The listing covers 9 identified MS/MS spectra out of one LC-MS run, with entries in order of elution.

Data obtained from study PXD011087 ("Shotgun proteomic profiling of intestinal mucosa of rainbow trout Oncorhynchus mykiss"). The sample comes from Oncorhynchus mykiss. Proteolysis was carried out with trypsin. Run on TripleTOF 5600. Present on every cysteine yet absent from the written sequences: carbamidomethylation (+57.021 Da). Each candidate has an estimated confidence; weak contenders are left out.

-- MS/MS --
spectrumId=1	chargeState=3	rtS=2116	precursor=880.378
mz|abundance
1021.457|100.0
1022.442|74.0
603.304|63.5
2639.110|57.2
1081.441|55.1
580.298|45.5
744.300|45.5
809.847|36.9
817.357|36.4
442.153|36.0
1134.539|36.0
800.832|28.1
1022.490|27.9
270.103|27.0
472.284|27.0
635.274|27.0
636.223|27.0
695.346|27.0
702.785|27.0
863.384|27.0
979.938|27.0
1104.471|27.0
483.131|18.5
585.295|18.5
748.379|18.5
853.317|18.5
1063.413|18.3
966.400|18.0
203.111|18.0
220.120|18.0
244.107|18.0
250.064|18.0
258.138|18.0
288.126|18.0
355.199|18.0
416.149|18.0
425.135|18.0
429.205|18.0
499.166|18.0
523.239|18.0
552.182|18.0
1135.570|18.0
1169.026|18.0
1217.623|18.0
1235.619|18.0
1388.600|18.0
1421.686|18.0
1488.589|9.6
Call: DGQDQHGDVEHGETLPNDDGTFQK
Posterior probability: 90%
Not ruled out: -
PTMs: none; Bonds covered: 10 of 23; Protein: MHC class I heavy chain (Onmy-UBA, Q9GJB9)
Assignments:
580.30,y5
695.35,y6
1021.46,y9
1134.54,y10
1235.62,y11
1421.69,y13
979.94,y18²⁺
416.15,b4
853.32,b8
1081.44,b10
702.79,b13²⁺
809.85,b15²⁺
203.11,y3-NH3²⁺
1063.41,b10-H2O
1488.59,b14-NH3
744.30,b14-H2O²⁺
800.83,b15-H2O²⁺

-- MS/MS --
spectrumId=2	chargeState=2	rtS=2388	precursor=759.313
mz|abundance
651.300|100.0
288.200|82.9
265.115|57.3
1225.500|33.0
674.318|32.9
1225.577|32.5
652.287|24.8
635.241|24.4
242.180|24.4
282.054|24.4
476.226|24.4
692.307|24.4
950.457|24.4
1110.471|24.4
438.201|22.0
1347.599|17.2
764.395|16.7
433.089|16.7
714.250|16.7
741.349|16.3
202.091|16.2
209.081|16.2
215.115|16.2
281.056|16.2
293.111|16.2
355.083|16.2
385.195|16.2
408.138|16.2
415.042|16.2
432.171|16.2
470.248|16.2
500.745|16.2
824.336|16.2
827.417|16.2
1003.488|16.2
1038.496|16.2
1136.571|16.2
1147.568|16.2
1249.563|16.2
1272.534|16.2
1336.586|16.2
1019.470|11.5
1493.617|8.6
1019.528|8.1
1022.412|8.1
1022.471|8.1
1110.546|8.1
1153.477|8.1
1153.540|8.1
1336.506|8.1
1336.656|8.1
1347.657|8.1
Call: YEDCGELPESYR
Posterior probability: 90%
Not ruled out: -
PTMs: only the fixed ones; Bonds covered: 5 of 11
Assignments:
651.30,y5
764.40,y6
950.46,y8
1110.47,y9
1225.50,y10
293.11,b2
408.14,b3
265.12,a2

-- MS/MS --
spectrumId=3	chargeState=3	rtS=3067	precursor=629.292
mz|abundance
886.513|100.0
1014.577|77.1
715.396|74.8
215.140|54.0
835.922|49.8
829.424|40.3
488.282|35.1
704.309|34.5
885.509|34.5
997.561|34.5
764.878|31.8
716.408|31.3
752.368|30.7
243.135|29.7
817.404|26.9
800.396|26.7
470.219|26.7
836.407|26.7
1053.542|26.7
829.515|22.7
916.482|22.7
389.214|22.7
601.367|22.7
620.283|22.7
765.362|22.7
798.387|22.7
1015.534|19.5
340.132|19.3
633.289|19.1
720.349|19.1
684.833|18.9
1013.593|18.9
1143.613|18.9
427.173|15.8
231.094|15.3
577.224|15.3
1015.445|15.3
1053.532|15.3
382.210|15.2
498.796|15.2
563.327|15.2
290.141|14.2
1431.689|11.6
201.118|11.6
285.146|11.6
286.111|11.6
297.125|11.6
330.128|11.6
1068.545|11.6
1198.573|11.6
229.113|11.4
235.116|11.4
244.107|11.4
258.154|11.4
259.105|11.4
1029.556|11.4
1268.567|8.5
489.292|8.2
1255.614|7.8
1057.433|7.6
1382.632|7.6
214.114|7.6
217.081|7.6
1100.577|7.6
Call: GMEEAIDSHVIAEEEAR
Posterior probability: 90%
Not ruled out: -
PTMs: none; Bonds covered: 9 of 16
Assignments:
633.29,y5
704.31,y6
817.40,y7
916.48,y8
1053.53,y9
1255.61,y11
684.83,y12²⁺
720.35,y13²⁺
1382.63,b13
244.11,y4-NH3²⁺

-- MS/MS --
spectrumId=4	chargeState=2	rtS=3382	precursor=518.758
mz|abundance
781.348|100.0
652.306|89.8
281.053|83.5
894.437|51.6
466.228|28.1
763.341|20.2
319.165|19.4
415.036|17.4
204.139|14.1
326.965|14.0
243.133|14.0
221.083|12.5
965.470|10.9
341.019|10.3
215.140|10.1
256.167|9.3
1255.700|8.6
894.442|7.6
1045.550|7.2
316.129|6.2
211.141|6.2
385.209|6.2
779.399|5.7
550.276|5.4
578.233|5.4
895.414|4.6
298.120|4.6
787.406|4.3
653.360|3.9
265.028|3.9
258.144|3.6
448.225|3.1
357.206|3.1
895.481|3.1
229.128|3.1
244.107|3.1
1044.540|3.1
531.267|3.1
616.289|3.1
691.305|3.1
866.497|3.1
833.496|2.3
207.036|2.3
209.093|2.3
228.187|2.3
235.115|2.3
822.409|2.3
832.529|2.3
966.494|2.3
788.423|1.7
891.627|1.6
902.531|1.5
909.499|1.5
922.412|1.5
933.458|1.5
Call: AAIEWFDGK
Posterior probability: 99%
Not ruled out: -
PTMs: none; Bonds covered: 6 of 8
Assignments:
319.17,y3
466.23,y4
652.31,y5
781.35,y6
894.44,y7
965.47,y8
256.17,b3
385.21,b4
448.23,y4-H2O
763.34,y6-H2O
215.14,internal-IE-CO
243.13,internal-IE
298.12,internal-EW-H2O
316.13,internal-EW

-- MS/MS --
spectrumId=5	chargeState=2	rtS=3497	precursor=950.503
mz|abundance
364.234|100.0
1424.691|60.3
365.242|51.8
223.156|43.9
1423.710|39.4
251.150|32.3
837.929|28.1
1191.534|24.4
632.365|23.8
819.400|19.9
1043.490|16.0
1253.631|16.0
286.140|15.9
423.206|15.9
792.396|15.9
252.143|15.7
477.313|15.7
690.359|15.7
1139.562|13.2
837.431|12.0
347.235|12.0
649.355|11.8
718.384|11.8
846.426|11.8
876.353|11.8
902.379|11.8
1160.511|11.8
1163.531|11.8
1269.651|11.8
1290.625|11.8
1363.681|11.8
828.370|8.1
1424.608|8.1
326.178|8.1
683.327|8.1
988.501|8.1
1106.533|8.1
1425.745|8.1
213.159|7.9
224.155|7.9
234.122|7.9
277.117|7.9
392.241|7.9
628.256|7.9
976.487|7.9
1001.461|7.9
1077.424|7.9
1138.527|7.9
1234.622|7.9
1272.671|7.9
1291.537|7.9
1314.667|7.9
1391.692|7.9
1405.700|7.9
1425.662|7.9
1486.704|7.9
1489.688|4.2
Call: LLHIGDIYEQSHFTVK
Posterior probability: 90%
Not ruled out: -
PTMs: none; Bonds covered: 7 of 15; Protein: C-type lectin domain-containing protein (GSONMT00026718001, A0A060YM22)
Assignments:
347.24,y3
718.38,y6
1423.71,y12
837.43,y14²⁺
364.23,b3
477.31,b4
649.36,b6
1269.65,b11
1234.62,y10-NH3
1405.70,y12-H2O
819.40,b14-NH3²⁺
286.14,internal-IGD

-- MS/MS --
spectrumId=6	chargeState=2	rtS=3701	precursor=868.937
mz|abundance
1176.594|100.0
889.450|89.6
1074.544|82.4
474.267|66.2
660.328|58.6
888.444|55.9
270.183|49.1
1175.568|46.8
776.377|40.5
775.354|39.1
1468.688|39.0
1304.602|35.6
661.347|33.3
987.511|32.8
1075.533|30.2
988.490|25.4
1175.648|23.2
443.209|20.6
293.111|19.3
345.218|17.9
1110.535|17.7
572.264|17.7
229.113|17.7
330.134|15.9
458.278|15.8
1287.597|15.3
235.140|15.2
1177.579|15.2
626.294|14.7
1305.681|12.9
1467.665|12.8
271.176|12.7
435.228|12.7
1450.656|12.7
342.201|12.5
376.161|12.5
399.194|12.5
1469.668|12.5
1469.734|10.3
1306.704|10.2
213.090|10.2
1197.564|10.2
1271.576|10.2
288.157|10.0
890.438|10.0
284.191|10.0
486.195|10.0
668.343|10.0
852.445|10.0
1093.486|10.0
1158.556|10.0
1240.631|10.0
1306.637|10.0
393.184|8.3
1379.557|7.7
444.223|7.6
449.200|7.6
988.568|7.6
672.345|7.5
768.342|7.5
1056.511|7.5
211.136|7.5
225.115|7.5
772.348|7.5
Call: GLVYETSVLDADEGIR
Posterior probability: 99%
Not ruled out: -
PTMs: none; Bonds covered: 9 of 15
Assignments:
345.22,y3
474.27,y4
660.33,y6
775.35,y7
888.44,y8
987.51,y9
1074.54,y10
1175.57,y11
270.18,b3
271.18,y2-NH3
572.26,y5-NH3
1056.51,y10-H2O
1158.56,y11-NH3
1287.60,y12-NH3
1450.66,y13-NH3
288.16,internal-TSV

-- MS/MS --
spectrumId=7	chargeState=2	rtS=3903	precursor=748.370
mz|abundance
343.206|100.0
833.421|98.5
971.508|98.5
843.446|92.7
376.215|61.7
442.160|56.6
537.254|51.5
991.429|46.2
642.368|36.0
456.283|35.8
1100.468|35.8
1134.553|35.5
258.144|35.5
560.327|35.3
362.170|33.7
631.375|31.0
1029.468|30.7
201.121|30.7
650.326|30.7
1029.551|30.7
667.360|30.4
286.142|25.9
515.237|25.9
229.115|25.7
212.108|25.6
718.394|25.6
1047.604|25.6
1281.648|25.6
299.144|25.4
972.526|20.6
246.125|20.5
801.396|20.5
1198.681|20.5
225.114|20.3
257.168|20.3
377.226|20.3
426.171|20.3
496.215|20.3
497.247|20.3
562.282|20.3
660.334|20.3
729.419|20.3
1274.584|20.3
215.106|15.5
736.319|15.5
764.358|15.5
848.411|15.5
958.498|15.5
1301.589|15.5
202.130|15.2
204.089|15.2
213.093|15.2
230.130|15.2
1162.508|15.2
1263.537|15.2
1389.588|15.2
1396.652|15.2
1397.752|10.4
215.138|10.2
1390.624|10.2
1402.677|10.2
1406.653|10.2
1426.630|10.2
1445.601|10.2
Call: VDFYQNSWLPAR
Posterior probability: 99%
Not ruled out: -
PTMs: none; Bonds covered: 8 of 11; Protein: Uncharacterized protein (A0A8K9Y6B4)
Assignments:
343.21,y3
642.37,y5
729.42,y6
843.45,y7
971.51,y8
1134.55,y9
1281.65,y10
1396.65,y11
215.11,b2
362.17,b3

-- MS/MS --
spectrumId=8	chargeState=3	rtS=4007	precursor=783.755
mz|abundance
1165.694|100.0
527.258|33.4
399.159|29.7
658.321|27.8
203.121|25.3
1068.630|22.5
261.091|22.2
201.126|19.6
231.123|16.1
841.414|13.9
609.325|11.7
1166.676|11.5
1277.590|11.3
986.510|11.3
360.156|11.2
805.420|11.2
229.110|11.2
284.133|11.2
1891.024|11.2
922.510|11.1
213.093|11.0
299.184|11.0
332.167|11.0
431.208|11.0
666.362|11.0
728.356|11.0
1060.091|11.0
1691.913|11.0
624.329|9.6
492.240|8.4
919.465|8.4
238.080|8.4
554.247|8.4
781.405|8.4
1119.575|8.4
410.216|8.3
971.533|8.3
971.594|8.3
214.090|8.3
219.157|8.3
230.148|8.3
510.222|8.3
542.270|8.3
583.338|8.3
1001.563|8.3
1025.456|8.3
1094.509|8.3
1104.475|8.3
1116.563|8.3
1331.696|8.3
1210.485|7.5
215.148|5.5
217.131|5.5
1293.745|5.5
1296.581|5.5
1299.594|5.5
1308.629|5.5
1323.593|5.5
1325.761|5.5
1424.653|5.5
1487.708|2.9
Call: VMEVAQPDWKPPPEATLVLTK
Posterior probability: 90%
Not ruled out: -
PTMs: none; Bonds covered: 7 of 20
Assignments:
971.59,y9
1068.63,y10
1165.69,y11
583.34,y11²⁺
1691.91,y15
1891.02,y17
1060.09,y19²⁺
360.16,b3
658.32,b6
230.15,y2-H2O
986.51,b18-NH3²⁺
203.12,a2
332.17,a3
492.24,internal-PPPEA
527.26,internal-PDWK
609.33,internal-PPEATL

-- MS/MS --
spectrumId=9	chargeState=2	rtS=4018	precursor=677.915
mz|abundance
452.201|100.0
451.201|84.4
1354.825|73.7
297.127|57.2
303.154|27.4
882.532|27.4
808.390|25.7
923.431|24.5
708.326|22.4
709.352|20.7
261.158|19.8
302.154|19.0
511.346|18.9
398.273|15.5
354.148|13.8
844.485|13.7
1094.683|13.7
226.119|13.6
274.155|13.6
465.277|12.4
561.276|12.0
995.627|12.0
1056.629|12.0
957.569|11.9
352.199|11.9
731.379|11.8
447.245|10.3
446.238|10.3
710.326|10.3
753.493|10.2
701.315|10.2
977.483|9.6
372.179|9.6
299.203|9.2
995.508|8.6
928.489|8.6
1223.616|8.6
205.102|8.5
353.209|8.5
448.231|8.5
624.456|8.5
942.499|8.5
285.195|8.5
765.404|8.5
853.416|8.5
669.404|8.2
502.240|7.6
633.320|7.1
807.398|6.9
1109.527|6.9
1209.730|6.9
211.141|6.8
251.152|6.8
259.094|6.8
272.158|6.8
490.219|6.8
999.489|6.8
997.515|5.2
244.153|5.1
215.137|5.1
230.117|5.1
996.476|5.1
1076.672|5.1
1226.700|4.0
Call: KGIVLLEELVNK
Posterior probability: 99%
Not ruled out: -
PTMs: none; Bonds covered: 8 of 11
Assignments:
261.16,y2
844.49,y7
957.57,y8
1056.63,y9
299.20,b3
398.27,b4
624.46,b6
753.49,b7
882.53,b8
995.63,b9
1094.68,b10
1209.73,y11-NH3
1076.67,b10-H2O
669.40,p-NH3²⁺